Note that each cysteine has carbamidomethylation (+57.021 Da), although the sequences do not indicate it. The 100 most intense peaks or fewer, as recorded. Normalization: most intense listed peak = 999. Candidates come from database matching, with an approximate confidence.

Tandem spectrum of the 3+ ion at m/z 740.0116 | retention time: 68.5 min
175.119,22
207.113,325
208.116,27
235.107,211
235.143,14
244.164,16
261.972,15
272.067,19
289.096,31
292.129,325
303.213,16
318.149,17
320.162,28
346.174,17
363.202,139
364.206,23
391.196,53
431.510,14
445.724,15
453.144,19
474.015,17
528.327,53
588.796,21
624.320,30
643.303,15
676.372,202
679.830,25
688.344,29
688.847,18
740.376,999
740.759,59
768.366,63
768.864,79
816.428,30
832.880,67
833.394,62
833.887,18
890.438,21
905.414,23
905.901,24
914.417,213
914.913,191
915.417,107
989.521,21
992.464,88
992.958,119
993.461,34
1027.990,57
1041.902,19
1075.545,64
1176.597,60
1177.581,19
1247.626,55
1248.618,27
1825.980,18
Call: YAGVYECQATSTASNSPQRK
Est. probability: 99%
Competing matches: none
Chemical formula: C92H144N28O34S
Monoisotopic mass: 2217.0120 Da
Matched intensity: 62%
Source protein: protein-tyrosine-phosphatase (TRIADDRAFT_57823, B3S1N2)
Position in protein: 65-84
Peak identities: 292.129 -> b3; 207.113 -> a2; 914.417 -> y16++; 235.107 -> b2; 914.913 -> y16++ isotope; 363.202 -> a4; 992.958 -> y18++ isotope; 915.417 -> y16++ 2nd isotope; 992.464 -> y18++; 768.864 -> y14++ isotope; 832.880 -> y15++; 1075.545 -> y10; 768.366 -> y14++; 1176.597 -> y11; 1027.990 -> y19++; 1247.626 -> y12; 528.327 -> y4; 391.196 -> b4; 993.461 -> y18++ 2nd isotope; 289.096 -> int. CQ; 624.320 -> y12++; 816.428 -> y7; 688.344 -> y13++; 320.162 -> int. GVY; 208.116 -> a2 isotope; 679.830 -> y13-NH3++; 905.901 -> y16-NH3++; 364.206 -> a4 isotope; 905.414 -> y16-H2O++; 588.796 -> y11++; 453.144 -> int. YEC; 688.847 -> y13++ isotope; 303.213 -> y2

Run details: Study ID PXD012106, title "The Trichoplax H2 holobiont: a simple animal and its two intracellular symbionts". The sample was obtained from Trichoplax sp. H2. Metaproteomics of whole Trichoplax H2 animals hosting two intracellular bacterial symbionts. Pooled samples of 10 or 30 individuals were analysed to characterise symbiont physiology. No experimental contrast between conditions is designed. The proteins had been digested by trypsin. Data were collected with HCD fragmentation on Q Exactive.